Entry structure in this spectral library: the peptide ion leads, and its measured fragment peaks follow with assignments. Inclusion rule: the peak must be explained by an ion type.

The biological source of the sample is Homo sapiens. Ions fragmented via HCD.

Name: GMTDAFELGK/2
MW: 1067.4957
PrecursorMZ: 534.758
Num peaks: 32
120.081 23 Imm-F
129.102 27 y1-H2O
130.086 12 y1-NH3
147.113 20 y1
161.074 90 a2
186.124 14 y2-H2O
189.070 51 b2
189.087 13 int. TD-CO
191.118 9 int. AF-CO
199.071 12 int. TD-H2O
204.134 64 y2
217.082 31 int. TD
219.113 12 int. AF
270.109 8 int. TDA-H2O
277.118 23 int. FE
288.118 17 int. TDA
290.117 13 b3
317.218 77 y3
334.140 11 int. DAF
348.156 20 int. AFE
390.204 7 y7++
428.251 18 y4-H2O
431.719 8 y8-H2O++
446.262 35 y4
458.170 8 b5-H2O
463.182 17 int. DAFE
497.239 14 y9-H2O++
525.749 15 precursor-H2O++
593.330 58 y5
664.367 86 y6
779.393 69 y7
880.440 100 y8
Probability: 99%

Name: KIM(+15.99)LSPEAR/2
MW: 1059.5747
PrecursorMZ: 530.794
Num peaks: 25
129.112 6 Imm-R
175.119 24 y1
201.123 8 int. LS
214.191 9 a2
224.176 7 b2-H2O
233.131 5 int. IM(+15.99)-CO
242.186 17 b2
246.156 94 y2
261.126 14 int. IM(+15.99)
325.223 15 b3-CH4SO
389.218 5 b3
410.204 5 y7++
455.224 9 y4-NH3
472.254 34 y4
498.794 72 precursor-CH4SO++
522.278 15 precursor-NH3++
522.783 18 precursor-NH3++ isotope
559.282 54 y5
672.370 71 y6
755.403 100 y7-CH4SO
801.388 5 y7-H2O
815.434 15 b7
819.404 75 y7
868.486 51 y8-CH4SO
932.485 28 y8
Probability: 99%

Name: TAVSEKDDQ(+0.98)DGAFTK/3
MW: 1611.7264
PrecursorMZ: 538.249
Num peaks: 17
120.081 23 Imm-F
129.103 41 y1-H2O
145.097 100 a2
147.113 10 y1
173.093 65 b2
248.161 27 y2
523.281 29 y5
563.259 28 y10++
618.776 7 y11-H2O++
627.779 7 y11++
638.315 8 y6
671.293 68 y12++
711.824 8 y13-H2O++
720.828 73 y13++
756.342 8 y14++
882.378 17 y8
997.417 31 y9
Probability: 99%